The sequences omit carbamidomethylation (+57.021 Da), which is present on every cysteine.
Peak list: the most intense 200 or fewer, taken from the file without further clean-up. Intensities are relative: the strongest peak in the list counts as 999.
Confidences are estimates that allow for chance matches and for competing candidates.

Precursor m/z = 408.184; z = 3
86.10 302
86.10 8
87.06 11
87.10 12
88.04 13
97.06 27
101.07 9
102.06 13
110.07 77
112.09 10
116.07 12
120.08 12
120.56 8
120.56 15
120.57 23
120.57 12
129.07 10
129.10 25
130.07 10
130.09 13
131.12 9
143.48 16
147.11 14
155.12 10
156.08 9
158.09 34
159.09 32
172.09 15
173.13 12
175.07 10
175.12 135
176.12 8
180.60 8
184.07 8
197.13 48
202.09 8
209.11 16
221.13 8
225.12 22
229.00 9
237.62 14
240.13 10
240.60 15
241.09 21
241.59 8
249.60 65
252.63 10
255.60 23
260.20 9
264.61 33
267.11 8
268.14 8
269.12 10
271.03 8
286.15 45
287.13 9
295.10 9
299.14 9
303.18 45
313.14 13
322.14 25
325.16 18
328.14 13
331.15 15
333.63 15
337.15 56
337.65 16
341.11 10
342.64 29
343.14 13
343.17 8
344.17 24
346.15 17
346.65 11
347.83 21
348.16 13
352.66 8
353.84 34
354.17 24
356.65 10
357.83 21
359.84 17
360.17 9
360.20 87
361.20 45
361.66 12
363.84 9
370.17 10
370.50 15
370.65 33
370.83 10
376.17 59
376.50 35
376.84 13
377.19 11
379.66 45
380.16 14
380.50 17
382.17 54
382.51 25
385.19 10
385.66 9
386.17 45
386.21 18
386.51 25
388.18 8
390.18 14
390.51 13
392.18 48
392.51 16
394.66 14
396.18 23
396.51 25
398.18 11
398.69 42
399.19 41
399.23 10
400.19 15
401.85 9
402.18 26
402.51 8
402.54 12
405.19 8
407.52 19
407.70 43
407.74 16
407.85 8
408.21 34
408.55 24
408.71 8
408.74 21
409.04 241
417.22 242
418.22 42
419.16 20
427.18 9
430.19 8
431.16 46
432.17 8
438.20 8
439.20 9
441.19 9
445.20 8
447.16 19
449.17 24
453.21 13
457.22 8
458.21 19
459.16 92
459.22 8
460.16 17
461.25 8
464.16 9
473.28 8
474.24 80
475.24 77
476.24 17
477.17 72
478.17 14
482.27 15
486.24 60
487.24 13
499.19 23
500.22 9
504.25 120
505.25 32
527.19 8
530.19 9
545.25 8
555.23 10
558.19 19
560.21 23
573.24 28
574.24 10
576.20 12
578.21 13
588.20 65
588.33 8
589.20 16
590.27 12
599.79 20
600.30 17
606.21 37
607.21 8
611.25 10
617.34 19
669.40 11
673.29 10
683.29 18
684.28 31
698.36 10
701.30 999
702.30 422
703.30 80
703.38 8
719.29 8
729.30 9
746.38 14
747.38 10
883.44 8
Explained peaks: imm L/I at 86.10; imm L/I+i at 87.10; imm Q at 101.07; imm E at 102.06; imm H at 110.07; imm R-NH3 at 112.09; y1-NH3 at 158.09; y3-NH3(2+) at 172.09; y1 at 175.12; y1+i at 176.12; y3(2+) at 180.60; y4(2+) at 209.11; y5(2+) at 252.63; y2-NH3 at 286.15; y2 at 303.18; y3-NH3 at 343.17; y3 at 360.20; y3+i at 361.20; b7-H2O(2+) at 394.66; precursor-H2O(3+) at 402.18; y4 at 417.22; y4+i at 418.22; a4 at 449.17; b4-H2O at 459.16; b4-H2O+i at 460.16; b4 at 477.17; b4+i at 478.17; y5-H2O at 486.24; y5-H2O+i at 487.24; y5 at 504.25; y5+i at 505.25; a5 at 578.21; b5-H2O at 588.20; b5-H2O+i at 589.20; b5 at 606.21; b5+i at 607.21; y6 at 617.34; b6 at 719.29; y7 at 746.38; y7+i at 747.38; y8 at 883.44
Top candidate: DSLHELSGGQR plus an aluminium ion in place of three protons (+23.958 Da), site not determined - highly likely
Species: Caenorhabditis elegans
Observed mass: 1221.530 Da

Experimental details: The sample comes from Caenorhabditis elegans. The study asks how the C. elegans dosage compensation condensin IDC is recruited to the X chromosomes and identifies SDC-3 as an adaptor binding the DPY-27 elbow. Purified recombinant condensin IDC subcomplexes and SDC-3 fragments were cross-linked with BS3 and analysed by cross-linking mass spectrometry to support cryo-EM structural modelling. Experimental condition: treatment: BS3 cross-linking; dose: 0.5 mM BS3; extract: in-gel trypsin digest of cross-linked bands. Protease used: trypsin. The experiment used Orbitrap Ascend as its mass spectrometer.